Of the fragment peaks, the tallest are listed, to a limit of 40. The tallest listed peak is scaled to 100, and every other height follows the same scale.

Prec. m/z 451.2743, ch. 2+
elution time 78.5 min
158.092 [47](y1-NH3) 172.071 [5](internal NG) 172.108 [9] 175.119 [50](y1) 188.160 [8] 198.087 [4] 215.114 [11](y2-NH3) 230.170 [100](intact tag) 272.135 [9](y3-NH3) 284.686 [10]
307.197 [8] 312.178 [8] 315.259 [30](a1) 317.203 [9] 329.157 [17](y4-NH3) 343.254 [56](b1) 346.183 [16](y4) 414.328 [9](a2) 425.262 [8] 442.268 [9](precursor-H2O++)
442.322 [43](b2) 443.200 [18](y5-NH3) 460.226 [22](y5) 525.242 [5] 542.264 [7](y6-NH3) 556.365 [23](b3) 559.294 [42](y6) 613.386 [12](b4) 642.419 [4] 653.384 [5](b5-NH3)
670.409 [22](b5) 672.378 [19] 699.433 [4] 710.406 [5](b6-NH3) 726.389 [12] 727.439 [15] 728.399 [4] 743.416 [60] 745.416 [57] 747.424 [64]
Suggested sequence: (+229.16)-LVNGGGR [99%]
PTMs: a TMT 6/10/11-plex tag on the N-terminus; Mass error: -0.4 ppm; Explained intensity: 64%; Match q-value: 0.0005; Taxon: Homo sapiens

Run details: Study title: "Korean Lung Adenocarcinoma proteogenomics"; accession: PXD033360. Sample: Homo sapiens. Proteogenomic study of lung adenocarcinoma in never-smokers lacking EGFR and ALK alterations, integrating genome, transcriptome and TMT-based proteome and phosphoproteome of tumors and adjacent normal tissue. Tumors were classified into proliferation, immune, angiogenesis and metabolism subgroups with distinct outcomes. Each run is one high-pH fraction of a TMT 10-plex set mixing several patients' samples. Protease used: trypsin. Tandem mass spectra were obtained on Q Exactive by means of HCD fragmentation.